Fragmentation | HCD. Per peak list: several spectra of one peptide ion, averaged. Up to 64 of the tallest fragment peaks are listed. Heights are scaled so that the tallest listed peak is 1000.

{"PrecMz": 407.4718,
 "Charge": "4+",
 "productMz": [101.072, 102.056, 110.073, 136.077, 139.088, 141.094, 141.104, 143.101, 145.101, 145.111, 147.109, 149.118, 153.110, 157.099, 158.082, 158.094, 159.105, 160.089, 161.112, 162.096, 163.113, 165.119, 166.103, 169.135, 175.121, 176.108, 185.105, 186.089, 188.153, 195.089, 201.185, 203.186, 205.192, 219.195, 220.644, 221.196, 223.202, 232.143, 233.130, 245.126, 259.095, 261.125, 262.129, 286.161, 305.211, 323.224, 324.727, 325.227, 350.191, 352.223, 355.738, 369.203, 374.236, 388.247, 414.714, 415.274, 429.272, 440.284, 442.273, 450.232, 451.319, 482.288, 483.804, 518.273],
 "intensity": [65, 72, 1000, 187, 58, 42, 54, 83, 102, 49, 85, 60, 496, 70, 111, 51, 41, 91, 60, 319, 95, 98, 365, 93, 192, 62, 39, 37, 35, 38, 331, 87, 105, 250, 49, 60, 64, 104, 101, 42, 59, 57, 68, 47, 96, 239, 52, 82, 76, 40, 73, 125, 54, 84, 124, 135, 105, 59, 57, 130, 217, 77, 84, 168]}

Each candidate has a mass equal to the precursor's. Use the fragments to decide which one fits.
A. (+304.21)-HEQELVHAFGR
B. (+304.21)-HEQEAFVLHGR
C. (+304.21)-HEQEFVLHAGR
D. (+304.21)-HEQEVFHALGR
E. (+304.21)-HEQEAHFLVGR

Candidate B, (+304.21)-HEQEAFVLHGR.

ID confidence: 99%
Explained peaks: immonium Q = 101.07; immonium E = 102.06; immonium H = 110.07; y(1)-NH3 = 158.09; y(1) = 175.12; y(3)^2 = 185.11; y(2) = 232.14; y(4)-NH3^2 = 233.13; b(2)^2 = 286.16; cleaved tag = 305.21; b(3)^2 = 350.19; y(3) = 369.20; b(4)^2 = 414.71; b(1) = 442.27; b(5)^2 = 450.23; y(4) = 482.29